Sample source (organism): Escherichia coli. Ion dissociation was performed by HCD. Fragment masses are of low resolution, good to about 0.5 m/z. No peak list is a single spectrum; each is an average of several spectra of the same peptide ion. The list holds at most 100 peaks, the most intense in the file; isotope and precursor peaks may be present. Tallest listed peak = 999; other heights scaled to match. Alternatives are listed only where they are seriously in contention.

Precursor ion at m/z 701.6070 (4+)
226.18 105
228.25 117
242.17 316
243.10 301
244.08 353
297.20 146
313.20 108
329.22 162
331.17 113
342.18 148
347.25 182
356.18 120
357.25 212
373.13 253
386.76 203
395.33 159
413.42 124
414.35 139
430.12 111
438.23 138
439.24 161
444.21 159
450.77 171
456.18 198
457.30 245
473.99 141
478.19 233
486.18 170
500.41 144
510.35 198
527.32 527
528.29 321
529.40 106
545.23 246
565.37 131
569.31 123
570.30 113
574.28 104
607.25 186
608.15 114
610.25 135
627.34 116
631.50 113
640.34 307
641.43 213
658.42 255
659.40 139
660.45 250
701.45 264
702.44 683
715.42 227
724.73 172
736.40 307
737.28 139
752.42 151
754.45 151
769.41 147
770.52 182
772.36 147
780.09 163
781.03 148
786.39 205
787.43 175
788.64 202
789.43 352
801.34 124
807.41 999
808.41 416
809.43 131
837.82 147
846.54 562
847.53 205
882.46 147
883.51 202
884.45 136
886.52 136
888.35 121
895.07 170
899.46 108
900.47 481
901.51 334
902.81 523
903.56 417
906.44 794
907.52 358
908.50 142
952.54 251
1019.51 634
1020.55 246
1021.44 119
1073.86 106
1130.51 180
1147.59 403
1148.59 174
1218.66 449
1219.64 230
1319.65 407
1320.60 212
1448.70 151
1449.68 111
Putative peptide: LGAMATINQVIDQETAQL[Label:13C(6)]VAEEMGHK
Chance of being right: 99%
Modified residues: a heavy SILAC label on L18
Molecular formula: C112[13C]6H197N33O41S2
Calculated monoisotopic mass: 2802.3987 Da
Source protein: Translation initiation factor IF-2 (infB, P0A705)
Residues: 339-364
Species: Escherichia coli
Annotation: 801.34 [y7] | 1019.51 [y9] | 510.35 [y9 2+] | 1147.59 [y10] | 574.28 [y10 2+] | 1218.66 [y11] | 1319.65 [y12] | 660.45 [y12 2+] | 1448.70 [y13] | 846.54 [y15 2+] | 902.81 [y16 2+] | 1073.86 [y19 2+] | 242.17 [b3] | 373.13 [b4] | 444.21 [b5] | 545.23 [b6] | 658.42 [b7] | 772.36 [b8] | 527.32 [b6-H2O] | 640.34 [b7-H2O] | 450.77 [y8 2+ or b9 2+] | 882.46 [b9-H2O or y8-H2O] | 900.47 [y8 or b9] | 952.54 [y17 2+ or b18 2+] | 659.40 [b7 isotope] | 1020.55 [y9 isotope] | 1148.59 [y10 isotope] | 1219.64 [y11 isotope] | 1320.60 [y12 isotope] | 1449.68 [y13 isotope]